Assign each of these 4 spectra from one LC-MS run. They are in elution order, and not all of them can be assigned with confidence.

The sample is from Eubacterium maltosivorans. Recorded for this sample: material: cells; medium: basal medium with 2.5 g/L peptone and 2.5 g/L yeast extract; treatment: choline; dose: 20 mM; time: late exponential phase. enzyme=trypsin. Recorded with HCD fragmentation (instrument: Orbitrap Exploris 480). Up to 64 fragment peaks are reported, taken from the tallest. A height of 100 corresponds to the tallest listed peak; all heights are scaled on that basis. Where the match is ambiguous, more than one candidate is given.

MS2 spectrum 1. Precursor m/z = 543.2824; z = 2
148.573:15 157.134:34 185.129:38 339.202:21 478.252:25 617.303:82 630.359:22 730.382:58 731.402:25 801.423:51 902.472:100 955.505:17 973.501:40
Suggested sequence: ADPATVEQVR (prob. 60%)
Ions assigned:
  731.402 y_6
  630.359 y_5
Probably co-isolated: IATAIQDQAR/2 at m/z 543.80, with b_2 185.129, y_5 617.303, y_6 730.382, y_7 801.423, y_8 902.472, y_9 973.501

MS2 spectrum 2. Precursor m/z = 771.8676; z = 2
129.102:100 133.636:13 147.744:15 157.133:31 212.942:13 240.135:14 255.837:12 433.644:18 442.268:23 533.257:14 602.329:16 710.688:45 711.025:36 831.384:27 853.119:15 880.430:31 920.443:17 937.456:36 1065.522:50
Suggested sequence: unknown

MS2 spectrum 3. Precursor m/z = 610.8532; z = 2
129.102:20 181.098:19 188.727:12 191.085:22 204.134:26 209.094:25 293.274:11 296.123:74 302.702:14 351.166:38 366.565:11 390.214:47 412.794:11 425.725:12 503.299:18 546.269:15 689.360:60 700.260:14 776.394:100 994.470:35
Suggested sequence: not identified
A peptide near this m/z would explain some peaks: EPSMSGELWGK/2 at m/z 610.78, with y_2 204.134, y_3 390.214, y_4 503.299, y_6 689.360, y_7 776.394, y_9 994.470

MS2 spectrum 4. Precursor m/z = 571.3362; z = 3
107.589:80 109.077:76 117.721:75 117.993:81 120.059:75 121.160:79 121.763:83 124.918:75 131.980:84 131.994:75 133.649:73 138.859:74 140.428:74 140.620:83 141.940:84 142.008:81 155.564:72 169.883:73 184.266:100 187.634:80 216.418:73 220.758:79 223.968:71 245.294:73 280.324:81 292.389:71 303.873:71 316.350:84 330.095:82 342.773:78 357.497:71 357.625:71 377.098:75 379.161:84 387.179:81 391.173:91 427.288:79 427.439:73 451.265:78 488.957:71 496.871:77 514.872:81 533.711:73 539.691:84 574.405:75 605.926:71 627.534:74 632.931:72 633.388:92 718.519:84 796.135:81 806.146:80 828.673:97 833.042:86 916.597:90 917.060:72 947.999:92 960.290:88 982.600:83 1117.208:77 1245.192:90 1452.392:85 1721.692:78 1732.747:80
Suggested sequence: none found